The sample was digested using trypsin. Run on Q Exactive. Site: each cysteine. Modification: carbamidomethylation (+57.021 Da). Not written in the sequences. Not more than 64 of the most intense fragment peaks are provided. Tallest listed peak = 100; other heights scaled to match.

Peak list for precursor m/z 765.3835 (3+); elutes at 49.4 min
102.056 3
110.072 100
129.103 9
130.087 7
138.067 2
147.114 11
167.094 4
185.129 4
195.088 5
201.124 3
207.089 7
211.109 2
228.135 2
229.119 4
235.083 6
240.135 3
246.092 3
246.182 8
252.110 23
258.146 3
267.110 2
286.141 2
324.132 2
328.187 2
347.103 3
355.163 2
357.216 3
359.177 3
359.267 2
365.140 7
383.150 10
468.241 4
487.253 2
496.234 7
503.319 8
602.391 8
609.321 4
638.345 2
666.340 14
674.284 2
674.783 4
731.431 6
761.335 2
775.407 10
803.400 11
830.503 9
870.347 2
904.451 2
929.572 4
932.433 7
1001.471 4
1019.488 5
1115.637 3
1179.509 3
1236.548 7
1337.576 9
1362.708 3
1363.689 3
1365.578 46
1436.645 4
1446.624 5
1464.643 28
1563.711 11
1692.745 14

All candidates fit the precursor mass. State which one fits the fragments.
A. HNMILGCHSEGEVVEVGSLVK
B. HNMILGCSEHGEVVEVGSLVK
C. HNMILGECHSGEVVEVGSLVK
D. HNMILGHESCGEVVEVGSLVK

Option D.

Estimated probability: 99%
Peak annotations:
* 110.072 = imm(H)
* 1365.578 = b12
* 1464.643 = b13
* 252.110 = b2
* 666.340 = b6
* 1692.745 = b15
* 147.114 = y1
* 1563.711 = b14
* 803.400 = b7
* 775.407 = a7
* 383.150 = b3
* 1337.576 = a12
* 129.103 = y1-H2O
* 830.503 = y8
* 602.391 = y6
* 246.182 = y2
* 503.319 = y5
* 496.234 = b4
* 130.087 = y1-NH3
* 365.140 = b3-H2O
* 932.433 = b8
* 1236.548 = b11
* 731.431 = y7
* 235.083 = b2-NH3
* 1446.624 = b13-H2O
* 195.088 = int GH
* 1019.488 = b9
* 1001.471 = b9-H2O
* 929.572 = y9
* 468.241 = a4
* 674.783 = b12-NH3²⁺
* 1436.645 = a13
* 167.094 = int GH-CO
* 229.119 = int EV
* 609.321 = b5
* 102.056 = imm(E)
* 201.124 = int SL
* 240.135 = int GSL-H2O
* 246.092 = int NM
* 1115.637 = y11
* 1179.509 = b10
* 258.146 = int GSL
* 357.216 = y7-H2O²⁺
* 347.103 = int CGE
* 359.177 = int NMI
* 1362.708 = y13
* 904.451 = a8
* 359.267 = y3
* 328.187 = int EVV
* 638.345 = y12²⁺
* 324.132 = int GHE
* 286.141 = int GEV
* 674.284 = b12-H2O²⁺
* 211.109 = int EV-H2O
* 267.110 = int HE